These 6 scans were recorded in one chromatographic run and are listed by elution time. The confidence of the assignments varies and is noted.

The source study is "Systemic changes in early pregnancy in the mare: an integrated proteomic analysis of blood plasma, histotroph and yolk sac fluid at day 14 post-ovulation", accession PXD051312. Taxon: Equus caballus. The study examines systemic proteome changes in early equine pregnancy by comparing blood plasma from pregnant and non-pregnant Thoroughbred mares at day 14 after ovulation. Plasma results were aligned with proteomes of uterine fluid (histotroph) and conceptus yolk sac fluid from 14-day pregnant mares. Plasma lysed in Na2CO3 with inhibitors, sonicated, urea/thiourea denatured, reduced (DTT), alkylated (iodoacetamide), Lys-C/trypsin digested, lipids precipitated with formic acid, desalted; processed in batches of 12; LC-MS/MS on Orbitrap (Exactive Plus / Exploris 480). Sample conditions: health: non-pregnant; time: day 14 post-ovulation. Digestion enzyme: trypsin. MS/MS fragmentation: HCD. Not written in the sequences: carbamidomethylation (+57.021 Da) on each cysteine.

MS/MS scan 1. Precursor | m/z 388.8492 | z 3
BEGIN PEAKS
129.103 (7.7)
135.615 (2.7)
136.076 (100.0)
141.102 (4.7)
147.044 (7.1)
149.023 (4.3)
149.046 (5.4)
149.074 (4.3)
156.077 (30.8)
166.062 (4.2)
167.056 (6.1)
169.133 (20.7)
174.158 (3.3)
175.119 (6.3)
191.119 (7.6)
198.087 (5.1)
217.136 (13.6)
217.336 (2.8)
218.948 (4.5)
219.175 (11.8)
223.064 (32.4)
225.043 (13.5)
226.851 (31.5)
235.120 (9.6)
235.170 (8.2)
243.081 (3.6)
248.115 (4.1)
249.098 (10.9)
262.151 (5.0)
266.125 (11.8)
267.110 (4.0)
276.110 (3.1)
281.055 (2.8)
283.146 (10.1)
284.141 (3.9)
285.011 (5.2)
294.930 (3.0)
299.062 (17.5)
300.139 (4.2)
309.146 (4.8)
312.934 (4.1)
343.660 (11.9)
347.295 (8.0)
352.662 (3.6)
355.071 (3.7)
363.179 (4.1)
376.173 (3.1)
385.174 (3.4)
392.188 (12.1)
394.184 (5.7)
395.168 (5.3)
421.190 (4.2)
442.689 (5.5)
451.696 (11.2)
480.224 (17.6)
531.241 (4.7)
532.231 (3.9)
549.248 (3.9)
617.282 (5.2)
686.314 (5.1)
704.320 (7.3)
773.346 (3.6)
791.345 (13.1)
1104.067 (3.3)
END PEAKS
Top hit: IMQSSHSMSR with an M+1 precursor
Estimated confidence: 0.99
Modifications: none; Protein match: Attractin (ATRN, F6YWX3)
Peak annotations:
175.119  y1
217.136  a2
262.151  y2
300.139  y5-H2O++
309.146  y5++
343.660  y6-H2O++
352.662  y6++
442.689  b8-H2O++
451.696  b8++
480.224  y4
617.282  y5
704.320  y6
791.345  y7

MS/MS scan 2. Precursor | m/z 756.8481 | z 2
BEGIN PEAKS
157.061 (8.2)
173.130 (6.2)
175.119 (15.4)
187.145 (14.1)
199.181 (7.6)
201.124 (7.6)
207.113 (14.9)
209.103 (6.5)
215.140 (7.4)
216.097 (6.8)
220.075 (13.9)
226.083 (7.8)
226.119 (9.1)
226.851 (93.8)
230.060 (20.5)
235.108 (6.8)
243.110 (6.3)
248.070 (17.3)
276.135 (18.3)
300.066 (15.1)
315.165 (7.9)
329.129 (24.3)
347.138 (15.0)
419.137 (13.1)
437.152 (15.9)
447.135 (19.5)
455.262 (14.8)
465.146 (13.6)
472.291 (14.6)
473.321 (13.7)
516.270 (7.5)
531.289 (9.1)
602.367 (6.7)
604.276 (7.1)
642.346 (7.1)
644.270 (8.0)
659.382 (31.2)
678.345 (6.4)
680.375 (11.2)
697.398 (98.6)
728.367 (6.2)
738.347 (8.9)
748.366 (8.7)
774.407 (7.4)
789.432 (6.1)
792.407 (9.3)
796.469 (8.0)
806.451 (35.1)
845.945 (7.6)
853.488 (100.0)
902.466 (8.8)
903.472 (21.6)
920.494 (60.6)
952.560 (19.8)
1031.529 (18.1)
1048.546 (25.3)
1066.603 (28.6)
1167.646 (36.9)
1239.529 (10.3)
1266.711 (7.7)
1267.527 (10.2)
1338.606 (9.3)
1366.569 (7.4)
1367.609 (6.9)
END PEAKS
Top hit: none found

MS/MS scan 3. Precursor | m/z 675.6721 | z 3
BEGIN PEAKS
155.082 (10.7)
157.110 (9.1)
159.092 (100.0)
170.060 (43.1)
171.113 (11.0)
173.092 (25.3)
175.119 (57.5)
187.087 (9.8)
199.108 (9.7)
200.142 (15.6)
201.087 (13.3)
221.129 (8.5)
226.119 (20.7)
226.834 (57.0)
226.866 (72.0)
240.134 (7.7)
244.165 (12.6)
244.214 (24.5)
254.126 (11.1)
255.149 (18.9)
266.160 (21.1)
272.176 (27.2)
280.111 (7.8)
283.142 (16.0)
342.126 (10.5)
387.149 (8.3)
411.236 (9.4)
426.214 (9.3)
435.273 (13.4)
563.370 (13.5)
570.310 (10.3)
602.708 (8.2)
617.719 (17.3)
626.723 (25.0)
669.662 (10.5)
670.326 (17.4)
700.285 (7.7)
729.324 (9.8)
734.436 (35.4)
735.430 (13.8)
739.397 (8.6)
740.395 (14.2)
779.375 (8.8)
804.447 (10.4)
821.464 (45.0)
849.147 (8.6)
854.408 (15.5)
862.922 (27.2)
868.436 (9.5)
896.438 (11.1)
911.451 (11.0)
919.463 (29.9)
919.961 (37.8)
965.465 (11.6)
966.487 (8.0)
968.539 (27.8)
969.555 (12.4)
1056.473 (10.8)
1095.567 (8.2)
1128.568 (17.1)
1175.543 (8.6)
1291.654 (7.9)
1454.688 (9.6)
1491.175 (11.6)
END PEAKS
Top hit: WLNRYYCFSGNKFLR with an M+1 precursor
Estimated confidence: 0.99
Modifications: only the fixed ones; Protein match: Hemopexin (HPX, F6X1I8)
Peak annotations:
157.110  y1-H2O
159.092  imm. W
175.119  y1
272.176  a2
411.236  y7++
435.273  y3
563.370  y4
570.310  b4
669.662  precursor-NH3+++
734.436  y6
804.447  y7-NH3
821.464  y7
854.408  y13-NH3++
862.922  y13++
896.438  b6
919.463  y14++
919.961  y14++ isotope
968.539  y8
1056.473  b7
1128.568  y9
1454.688  y11

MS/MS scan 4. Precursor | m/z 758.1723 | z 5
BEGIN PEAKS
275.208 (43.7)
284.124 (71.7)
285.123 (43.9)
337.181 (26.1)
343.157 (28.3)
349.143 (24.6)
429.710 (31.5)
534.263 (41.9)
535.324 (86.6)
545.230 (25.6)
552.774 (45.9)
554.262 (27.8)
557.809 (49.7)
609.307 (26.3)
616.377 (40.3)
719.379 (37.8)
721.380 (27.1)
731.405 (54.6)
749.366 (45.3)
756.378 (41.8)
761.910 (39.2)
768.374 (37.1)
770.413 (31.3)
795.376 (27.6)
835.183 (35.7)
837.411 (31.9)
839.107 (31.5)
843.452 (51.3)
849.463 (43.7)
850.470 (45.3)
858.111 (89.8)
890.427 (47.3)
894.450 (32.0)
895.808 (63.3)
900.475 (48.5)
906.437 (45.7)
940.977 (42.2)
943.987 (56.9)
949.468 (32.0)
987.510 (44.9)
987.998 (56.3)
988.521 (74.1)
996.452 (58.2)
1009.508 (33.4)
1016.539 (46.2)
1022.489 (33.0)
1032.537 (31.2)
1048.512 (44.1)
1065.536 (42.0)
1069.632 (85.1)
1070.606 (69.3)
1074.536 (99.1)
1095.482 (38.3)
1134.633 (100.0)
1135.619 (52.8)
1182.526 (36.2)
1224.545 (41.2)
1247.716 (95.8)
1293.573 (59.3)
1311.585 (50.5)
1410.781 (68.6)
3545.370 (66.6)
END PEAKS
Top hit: N[+0.9840]SVNELSHNVESISQSSSSNFQYITALKEMWKK
Estimated confidence: 0.80
Next best: NSVN[+0.9840]ELSHNVESISQSSSSNFQYITALKEMWKK (confidence 0.05); another sequence or form (confidence 0.15)
Protein match: Fibrinogen beta chain (FGB, F6PH38)
Peak annotations, assuming the first:
275.208  y2
284.124  b3-H2O
545.230  b5
721.380  y5
843.452  y13++
849.463  y6
850.470  y6 isotope
900.475  y14++
943.987  y15++
987.510  y16++
996.452  b9
1065.536  y18-H2O++
1074.536  y18++
1134.633  y9
1224.545  b11
1247.716  y10
1293.573  b12-H2O
1311.585  b12
1410.781  y11

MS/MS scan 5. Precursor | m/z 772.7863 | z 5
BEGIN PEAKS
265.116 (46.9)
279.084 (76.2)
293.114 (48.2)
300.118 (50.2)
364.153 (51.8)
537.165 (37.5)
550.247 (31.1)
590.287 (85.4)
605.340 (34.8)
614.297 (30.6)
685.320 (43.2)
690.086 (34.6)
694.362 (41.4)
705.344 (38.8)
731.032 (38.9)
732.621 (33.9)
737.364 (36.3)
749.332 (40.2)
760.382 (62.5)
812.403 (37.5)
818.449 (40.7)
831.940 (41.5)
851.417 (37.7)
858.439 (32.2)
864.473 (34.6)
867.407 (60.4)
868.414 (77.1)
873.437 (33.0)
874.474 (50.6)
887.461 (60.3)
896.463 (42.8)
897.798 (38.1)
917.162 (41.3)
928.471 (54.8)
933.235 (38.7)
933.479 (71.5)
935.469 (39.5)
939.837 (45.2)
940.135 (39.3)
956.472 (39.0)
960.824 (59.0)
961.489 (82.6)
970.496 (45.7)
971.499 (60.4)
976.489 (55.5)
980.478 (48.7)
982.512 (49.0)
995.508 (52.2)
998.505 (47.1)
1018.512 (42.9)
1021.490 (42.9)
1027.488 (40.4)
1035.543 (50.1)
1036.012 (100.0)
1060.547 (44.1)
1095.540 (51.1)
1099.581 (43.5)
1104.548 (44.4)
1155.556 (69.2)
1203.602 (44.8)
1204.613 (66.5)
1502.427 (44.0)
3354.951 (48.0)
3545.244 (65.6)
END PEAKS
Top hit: M[+15.9949]MEEIVKYEALVVTHESTIRFLQ[+0.9840]DIYNSNNQK
Estimated confidence: 0.55
Next best: MM[+15.9949]EEIVKYEALVVTHESTIRFLQ[+0.9840]DIYNSNNQK (confidence 0.25); another sequence or form (confidence 0.20)
Peak annotations, assuming the first:
279.084  b2
364.153  YEA internal
537.165  b4
590.287  y5
685.320  b6-CH4SO
749.332  b6
812.403  y13-NH3++
867.407  y7
897.798  y23+++
960.824  b24+++
971.499  y16++
976.489  b8-CH4SO
980.478  y8
998.505  b25+++
1027.488  y17-NH3++
1036.012  y17++
1095.540  y18-H2O++
1104.548  y18++
1204.613  y20++

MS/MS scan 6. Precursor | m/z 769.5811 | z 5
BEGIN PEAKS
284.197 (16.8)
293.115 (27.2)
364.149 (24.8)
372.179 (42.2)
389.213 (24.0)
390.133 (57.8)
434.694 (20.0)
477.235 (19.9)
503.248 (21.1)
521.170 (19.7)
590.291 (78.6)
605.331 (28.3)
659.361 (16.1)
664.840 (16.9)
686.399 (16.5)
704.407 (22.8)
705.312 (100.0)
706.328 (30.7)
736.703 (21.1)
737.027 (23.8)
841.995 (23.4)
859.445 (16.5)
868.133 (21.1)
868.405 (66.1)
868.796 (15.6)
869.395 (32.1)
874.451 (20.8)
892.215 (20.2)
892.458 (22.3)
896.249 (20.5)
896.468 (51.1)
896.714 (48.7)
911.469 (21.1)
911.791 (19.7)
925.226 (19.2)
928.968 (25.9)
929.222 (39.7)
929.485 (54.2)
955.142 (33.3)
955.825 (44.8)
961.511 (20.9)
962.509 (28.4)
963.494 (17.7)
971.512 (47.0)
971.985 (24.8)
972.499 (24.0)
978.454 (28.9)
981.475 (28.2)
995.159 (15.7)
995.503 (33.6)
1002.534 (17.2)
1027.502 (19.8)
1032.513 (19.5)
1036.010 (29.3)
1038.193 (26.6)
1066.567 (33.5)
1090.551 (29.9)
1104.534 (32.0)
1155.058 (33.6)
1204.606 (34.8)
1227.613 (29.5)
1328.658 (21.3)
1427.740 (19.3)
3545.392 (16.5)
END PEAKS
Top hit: MMEEIVKYEALVVTHESTIRFLQDIYN[+0.9840]SNNQK
Estimated confidence: 0.85
Next best: another sequence or form (confidence 0.15)
Modifications: deamidation on N27; Protein match: Fibrinogen gamma chain (FGG, F6W2Y1)
Peak annotations:
284.197  ALV internal
364.149  YEA internal
389.213  y3
390.133  MEE internal
434.694  y7++
477.235  YEAL internal
503.248  y4
521.170  b4
590.291  y5
705.312  y6
736.703  y18+++
955.142  b24+++
981.475  y8
995.159  y25+++
995.503  b17++
1027.502  y17-NH3++
1036.010  y17++
1104.534  y18++
1155.058  y19++
1204.606  y20++